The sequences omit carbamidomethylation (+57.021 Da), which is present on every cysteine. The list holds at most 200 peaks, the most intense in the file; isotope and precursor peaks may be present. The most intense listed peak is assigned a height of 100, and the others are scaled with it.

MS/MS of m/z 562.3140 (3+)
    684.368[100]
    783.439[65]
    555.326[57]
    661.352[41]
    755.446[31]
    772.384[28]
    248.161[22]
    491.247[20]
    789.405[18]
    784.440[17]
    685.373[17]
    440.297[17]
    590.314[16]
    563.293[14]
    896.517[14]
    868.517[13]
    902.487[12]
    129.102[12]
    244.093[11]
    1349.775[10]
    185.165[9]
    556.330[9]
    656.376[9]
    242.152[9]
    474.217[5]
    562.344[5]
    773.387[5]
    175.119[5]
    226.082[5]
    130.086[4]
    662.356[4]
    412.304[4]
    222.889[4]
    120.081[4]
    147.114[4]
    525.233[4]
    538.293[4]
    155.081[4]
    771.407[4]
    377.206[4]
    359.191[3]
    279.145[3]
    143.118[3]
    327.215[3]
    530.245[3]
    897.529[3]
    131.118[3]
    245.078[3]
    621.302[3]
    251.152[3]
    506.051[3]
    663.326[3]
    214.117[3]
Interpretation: RGLLN[Deamidated]EVLQAVNETK
Chance of being right: 99%
Alternative assignments: none
Modified residues: deamidation on N5
Formula: C72H125N21O25
Explained intensity: 85%
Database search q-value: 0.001
Protein: GTP pyrophosphokinase (relA, O54408)
Residues: 669-683
Fragment assignments: [(684.368, "b6"), (783.439, "b7"), (555.326, "b5"), (661.352, "y6"), (755.446, "a7"), (772.384, "y7-NH3"), (248.161, "y2"), (491.247, "y4"), (789.405, "y7"), (784.440, "b7 iso1"), (685.373, "b6 iso1"), (440.297, "b4"), (590.314, "y5"), (896.517, "b8"), (902.487, "y8"), (129.102, "y1-H2O"), (244.093, "internal NE"), (556.330, "b5 iso1"), (656.376, "a6"), (242.152, "internal LQ"), (474.217, "y4-NH3"), (773.387, "y7-NH3 iso1"), (226.082, "internal NE-H2O"), (130.086, "y1-NH3"), (662.356, "y6 iso1"), (412.304, "a4"), (147.114, "y1"), (538.293, "b5-NH3"), (771.407, "y7-H2O"), (377.206, "y3"), (359.191, "y3-H2O"), (327.215, "b3"), (245.078, "internal N[Deamidated]E"), (214.117, "internal VN")]

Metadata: Taxon: Bacillus subtilis subsp. subtilis str. 168. Recorded for this sample: strain: 168; material: affinity pull-down eluate; extract: SDS-PAGE gel band, in-gel trypsin digest. Protein cleavage by trypsin. These are HCD spectra.